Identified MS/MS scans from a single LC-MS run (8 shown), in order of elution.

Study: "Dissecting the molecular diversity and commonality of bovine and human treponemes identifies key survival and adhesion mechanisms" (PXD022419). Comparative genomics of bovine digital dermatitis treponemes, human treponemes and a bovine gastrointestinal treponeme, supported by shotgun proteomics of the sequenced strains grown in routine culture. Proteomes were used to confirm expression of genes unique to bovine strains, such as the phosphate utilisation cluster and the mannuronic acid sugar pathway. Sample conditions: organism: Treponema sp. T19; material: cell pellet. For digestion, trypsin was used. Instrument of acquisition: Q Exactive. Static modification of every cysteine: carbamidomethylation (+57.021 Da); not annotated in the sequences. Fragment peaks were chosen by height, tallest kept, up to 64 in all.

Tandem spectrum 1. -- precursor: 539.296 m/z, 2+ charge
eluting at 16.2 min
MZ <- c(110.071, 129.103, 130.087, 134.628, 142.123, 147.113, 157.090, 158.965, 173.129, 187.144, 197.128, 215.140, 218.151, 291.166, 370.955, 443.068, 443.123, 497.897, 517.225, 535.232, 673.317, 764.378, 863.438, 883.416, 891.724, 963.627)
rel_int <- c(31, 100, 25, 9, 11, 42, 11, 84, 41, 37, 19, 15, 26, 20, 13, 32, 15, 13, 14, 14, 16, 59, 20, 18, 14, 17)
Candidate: ITVTKEDGSK [confident, 99%]
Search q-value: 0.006
Protein: Lipoprotein (HMPREF9195_01319, A0AA87NMA6)
Protein positions: 63-72
Measured neutral mass: 1076.577 Da
Assigned peaks:
mz,ion
129.103,y(1)-18
130.087,y(1)-17
147.113,y(1)
187.144,a(2)
197.128,b(2)-18
215.140,b(2)
291.166,y(3)
517.225,y(5)-18
535.232,y(5)
764.378,y(7)
863.438,y(8)

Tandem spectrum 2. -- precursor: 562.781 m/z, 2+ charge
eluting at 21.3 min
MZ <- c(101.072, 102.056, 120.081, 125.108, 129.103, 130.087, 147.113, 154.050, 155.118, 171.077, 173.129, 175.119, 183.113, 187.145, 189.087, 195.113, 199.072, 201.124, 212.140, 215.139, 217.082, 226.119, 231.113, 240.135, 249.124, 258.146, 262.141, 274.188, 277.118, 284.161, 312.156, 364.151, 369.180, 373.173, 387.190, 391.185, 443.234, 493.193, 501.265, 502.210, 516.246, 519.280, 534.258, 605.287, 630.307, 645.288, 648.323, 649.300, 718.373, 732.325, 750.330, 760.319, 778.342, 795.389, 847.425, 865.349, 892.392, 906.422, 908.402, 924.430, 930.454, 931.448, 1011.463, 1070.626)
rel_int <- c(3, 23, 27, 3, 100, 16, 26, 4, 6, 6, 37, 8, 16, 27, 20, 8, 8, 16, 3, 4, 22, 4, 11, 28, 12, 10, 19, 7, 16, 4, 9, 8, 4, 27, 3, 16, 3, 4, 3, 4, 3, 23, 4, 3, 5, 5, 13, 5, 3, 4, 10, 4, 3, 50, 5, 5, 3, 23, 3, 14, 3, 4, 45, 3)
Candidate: LSEFEKEDK [confident, 99%]
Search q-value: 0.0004
Protein: Pyruvate, phosphate dikinase (HMPREF9195_01459, A0AA87NQM2)
Protein positions: 306-314
Measured neutral mass: 1123.547 Da
Assigned peaks:
mz,ion
102.056,imm(E)
120.081,imm(F)
129.103,y(1)-18
130.087,y(1)-17
147.113,y(1)
173.129,a(2)
183.113,b(2)-18
189.087,int(SE-28)
199.072,int(SE-18)
201.124,b(2)
217.082,int(SE)
240.135,int(EK-18)
249.124,int(EF-28)
258.146,int(EK)
262.141,y(2)
277.118,int(EF)
312.156,b(3)-18
364.151,int(SEF)
369.180,int(EKE-18)
373.173,y(3)-18
387.190,int(EKE)
391.185,y(3)
493.193,int(SEFE)
501.265,y(4)-18
519.280,y(4)
534.258,int(EFEK)
630.307,y(5)-18
648.323,y(5)
795.389,y(6)
906.422,y(7)-18
924.430,y(7)
1011.463,y(8)

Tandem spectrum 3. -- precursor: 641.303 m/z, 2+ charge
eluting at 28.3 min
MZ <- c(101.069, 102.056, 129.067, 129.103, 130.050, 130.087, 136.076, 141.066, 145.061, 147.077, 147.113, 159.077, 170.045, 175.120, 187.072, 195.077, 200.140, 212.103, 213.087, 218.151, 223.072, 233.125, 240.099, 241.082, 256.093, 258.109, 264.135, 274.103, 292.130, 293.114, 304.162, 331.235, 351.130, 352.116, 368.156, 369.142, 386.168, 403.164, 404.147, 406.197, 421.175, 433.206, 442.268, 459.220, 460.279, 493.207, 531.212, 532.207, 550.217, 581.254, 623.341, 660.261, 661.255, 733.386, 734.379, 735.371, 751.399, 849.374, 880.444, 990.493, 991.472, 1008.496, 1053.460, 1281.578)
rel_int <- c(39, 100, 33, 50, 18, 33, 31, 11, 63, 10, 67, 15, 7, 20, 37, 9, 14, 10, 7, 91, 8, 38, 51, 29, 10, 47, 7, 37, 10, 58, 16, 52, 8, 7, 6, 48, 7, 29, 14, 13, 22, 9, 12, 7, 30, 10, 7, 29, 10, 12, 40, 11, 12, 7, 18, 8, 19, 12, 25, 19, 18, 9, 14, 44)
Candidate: SGEQEQYEIAK [confident, 99%]
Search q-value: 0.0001
Protein: Peptidase S9 prolyl oligopeptidase catalytic domain-containing protein (HMPREF9195_01366, A0AA87NQJ8)
Protein positions: 173-183
Measured neutral mass: 1280.591 Da
Assigned peaks:
mz,ion
102.056,imm(E)
129.103,y(1)-18
130.087,y(1)-17
136.076,imm(Y)
145.061,b(2)
147.113,y(1)
200.140,y(2)-18
218.151,y(2)
256.093,b(3)-18
274.103,b(3)
331.235,y(3)
368.156,int(QEQ-18)
386.168,int(QEQ)
403.164,int(EQY-18)
406.197,int(YEI)
421.175,int(EQY)
442.268,y(4)-18
460.279,y(4)
550.217,int(EQYE)
623.341,y(5)
733.386,y(6)-18
734.379,y(6)-17
751.399,y(6)
880.444,y(7)
990.493,y(8)-18
991.472,y(8)-17
1008.496,y(8)

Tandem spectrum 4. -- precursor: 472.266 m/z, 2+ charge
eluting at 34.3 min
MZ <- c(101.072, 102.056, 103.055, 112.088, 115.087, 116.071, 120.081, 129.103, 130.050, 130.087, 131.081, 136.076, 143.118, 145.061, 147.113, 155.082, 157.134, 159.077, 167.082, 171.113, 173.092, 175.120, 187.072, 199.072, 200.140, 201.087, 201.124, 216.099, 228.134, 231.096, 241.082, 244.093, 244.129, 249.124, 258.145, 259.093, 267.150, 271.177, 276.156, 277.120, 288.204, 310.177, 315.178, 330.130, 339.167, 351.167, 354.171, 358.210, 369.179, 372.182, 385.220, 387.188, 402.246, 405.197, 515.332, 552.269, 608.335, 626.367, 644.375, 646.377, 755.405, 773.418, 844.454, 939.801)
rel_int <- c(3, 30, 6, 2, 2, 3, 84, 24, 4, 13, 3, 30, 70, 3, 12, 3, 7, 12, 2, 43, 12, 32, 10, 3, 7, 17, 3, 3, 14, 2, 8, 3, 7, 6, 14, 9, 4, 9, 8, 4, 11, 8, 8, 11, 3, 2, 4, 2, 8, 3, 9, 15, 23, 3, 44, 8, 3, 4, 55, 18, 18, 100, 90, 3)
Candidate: VAEELNIR [confident, 99%]
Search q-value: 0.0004
Protein: Competence protein ComEA helix-hairpin-helix repeat region (HMPREF9195_00859, A0AA87NN62)
Protein positions: 22-29
Measured neutral mass: 942.517 Da
Assigned peaks:
mz,ion
102.056,imm(E)
112.088,imm(R-17)
143.118,a(2)
171.113,b(2)
173.092,int(AE-28)
175.120,y(1)
200.140,int(LN-28)
201.087,int(AE)
228.134,int(LN)
231.096,int(EE-28)
241.082,int(EE-18)
259.093,int(EE)
271.177,y(2)-17
288.204,y(2)
330.130,int(AEE)
385.220,y(3)-17
402.246,y(3)
515.332,y(4)
626.367,y(5)-18
644.375,y(5)
755.405,y(6)-18
773.418,y(6)
844.454,y(7)

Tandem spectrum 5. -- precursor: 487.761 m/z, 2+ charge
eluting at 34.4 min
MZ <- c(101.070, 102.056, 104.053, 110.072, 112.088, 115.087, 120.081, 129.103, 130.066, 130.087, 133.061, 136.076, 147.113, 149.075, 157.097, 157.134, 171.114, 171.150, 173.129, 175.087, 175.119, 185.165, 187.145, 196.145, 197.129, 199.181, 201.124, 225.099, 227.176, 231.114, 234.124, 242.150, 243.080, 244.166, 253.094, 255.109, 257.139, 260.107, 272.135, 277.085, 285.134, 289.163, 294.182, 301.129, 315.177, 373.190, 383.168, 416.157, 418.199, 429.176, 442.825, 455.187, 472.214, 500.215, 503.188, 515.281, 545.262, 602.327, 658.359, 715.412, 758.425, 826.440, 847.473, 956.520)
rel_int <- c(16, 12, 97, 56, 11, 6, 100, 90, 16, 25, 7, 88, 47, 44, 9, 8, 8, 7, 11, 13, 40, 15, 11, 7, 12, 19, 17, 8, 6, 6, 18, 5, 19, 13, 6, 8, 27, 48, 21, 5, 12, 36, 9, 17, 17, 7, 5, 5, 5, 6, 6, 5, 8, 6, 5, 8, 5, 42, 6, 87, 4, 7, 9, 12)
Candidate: MQLIAENR [confident, 99%]
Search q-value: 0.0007
Protein: GTPase Era (era, A0AA87NNH4)
Protein positions: 77-84
Measured neutral mass: 973.507 Da
Assigned peaks:
mz,ion
101.070,imm(Q)
102.056,imm(E)
104.053,imm(M)
112.088,imm(R-17)
175.119,y(1)
243.080,b(2)-17
260.107,b(2)
272.135,y(2)-17
289.163,y(2)
373.190,b(3)
472.214,y(4)-17
602.327,y(5)
715.412,y(6)
826.440,y(7)-17

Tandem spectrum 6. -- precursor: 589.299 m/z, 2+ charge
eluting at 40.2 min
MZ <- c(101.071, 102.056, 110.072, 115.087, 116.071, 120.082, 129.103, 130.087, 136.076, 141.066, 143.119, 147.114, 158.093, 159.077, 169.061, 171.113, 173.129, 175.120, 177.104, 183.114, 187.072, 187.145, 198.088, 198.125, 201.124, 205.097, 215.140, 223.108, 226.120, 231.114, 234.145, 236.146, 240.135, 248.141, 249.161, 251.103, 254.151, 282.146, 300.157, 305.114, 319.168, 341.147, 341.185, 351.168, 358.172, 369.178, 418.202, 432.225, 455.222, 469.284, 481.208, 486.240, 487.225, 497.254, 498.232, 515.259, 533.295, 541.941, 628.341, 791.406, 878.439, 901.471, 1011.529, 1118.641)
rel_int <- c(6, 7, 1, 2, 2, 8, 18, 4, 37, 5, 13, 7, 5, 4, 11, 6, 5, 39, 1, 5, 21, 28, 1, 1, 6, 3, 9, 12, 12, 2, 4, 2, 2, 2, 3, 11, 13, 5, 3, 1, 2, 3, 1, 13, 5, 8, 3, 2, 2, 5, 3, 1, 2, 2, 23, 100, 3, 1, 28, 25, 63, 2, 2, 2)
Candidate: EGISYIPQDR [confident, 99%]
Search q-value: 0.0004
Protein: ABC transporter domain-containing protein (HMPREF9195_01190, A0AA87NQN7)
Protein positions: 339-348
Measured neutral mass: 1176.583 Da
Assigned peaks:
mz,ion
101.071,imm(Q)
102.056,a(1)
136.076,imm(Y)
143.119,int(GI-28)
158.093,y(1)-17
159.077,a(2)
169.061,b(2)-18
171.113,int(GI)
173.129,int(IS-28)
175.120,y(1)
183.114,int(IS-18)
187.072,b(2)
198.125,int(PQ-28)
201.124,int(IS)
223.108,int(SY-28)
226.120,int(PQ)
251.103,int(SY)
282.146,b(3)-18
300.157,b(3)
341.147,int(PQD)
369.178,b(4)-18
418.202,y(3)
498.232,y(4)-17
515.259,y(4)
628.341,y(5)
791.406,y(6)
878.439,y(7)

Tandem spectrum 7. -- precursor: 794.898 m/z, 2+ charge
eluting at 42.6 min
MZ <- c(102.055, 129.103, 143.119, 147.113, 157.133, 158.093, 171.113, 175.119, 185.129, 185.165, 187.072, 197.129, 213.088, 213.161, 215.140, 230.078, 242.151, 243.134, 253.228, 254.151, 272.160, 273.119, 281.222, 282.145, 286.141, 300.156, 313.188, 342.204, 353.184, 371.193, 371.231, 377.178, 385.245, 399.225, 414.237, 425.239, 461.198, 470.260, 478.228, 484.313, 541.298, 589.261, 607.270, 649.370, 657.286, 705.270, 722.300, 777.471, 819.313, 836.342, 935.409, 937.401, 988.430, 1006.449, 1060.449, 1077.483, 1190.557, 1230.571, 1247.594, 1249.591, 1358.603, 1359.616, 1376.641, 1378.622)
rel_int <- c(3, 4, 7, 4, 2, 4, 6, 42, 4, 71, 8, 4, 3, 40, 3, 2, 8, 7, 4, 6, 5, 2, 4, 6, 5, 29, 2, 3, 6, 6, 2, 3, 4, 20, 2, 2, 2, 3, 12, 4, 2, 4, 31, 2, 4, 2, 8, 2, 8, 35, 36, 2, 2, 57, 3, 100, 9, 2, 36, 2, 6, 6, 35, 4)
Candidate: VIEGIAAVNDETSDR [confident, 99%]
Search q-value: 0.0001
Protein: DNA gyrase subunit A (gyrA, A0AA87NPH2)
Protein positions: 288-302
Measured neutral mass: 1587.781 Da
Assigned peaks:
mz,ion
102.055,imm(E)
143.119,int(GI-28)
157.133,int(IA-28)
158.093,y(1)-17
171.113,int(GI)
175.119,y(1)
185.129,int(IA)
185.165,a(2)
187.072,int(EG)
213.161,b(2)
215.140,int(IE-28)
230.078,int(ND)
242.151,int(GIA)
243.134,int(IE)
273.119,y(2)-17
282.145,int(IEG-18)
300.156,int(IEG)
313.188,int(GIAA)
342.204,b(3)
371.193,int(EGIA)
371.231,a(4)
377.178,y(3)
399.225,b(4)
461.198,y(4)-17
478.228,y(4)
589.261,y(5)-18
607.270,y(5)
705.270,y(6)-17
722.300,y(6)
819.313,y(7)-17
836.342,y(7)
935.409,y(8)
988.430,y(9)-18
1006.449,y(9)
1060.449,y(10)-17
1077.483,y(10)
1190.557,y(11)
1230.571,y(12)-17
1247.594,y(12)
1359.616,y(13)-17
1376.641,y(13)

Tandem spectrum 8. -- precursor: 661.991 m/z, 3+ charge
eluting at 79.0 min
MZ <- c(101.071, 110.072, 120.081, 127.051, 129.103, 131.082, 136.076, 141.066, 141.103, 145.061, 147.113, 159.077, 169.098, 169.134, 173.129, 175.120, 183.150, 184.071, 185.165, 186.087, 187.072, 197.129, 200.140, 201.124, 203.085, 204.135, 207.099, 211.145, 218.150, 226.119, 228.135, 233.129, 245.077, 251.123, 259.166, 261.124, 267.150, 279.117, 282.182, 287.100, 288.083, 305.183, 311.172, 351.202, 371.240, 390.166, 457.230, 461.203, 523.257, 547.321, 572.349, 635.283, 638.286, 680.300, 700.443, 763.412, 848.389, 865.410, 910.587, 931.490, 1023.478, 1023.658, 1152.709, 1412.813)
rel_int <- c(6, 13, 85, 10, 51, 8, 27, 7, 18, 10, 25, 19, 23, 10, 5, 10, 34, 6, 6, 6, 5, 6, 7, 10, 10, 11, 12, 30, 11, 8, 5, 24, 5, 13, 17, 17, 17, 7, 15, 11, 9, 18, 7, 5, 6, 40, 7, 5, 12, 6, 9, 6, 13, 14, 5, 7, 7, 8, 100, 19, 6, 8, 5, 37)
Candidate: FFDGNVPALSANLDSMTGK [confident, 99%]
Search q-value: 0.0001
Protein: Flagellar motor switch protein FliN (HMPREF9195_01569, A0AA87NQ02)
Protein positions: 41-59
Measured neutral mass: 1982.951 Da
Assigned peaks:
mz,ion
120.081,imm(F)
129.103,y(1)-18
147.113,y(1)
204.135,y(2)
267.150,a(2)
282.182,int(PAL)
287.100,int(DGN)
305.183,y(3)
311.172,int(NVP)
523.257,y(5)
638.286,y(6)
680.300,b(6)
848.389,b(8)
865.410,y(8)
1023.478,y(10)
Likely co-fragmented peptide: GSGDDAAPYEIPLKGIVQR/3 at m/z 662.68, with b(2) 145.061, y(1) 175.120, y(5) 572.349, y(6) 700.443, y(8) 910.587, y(10) 1152.709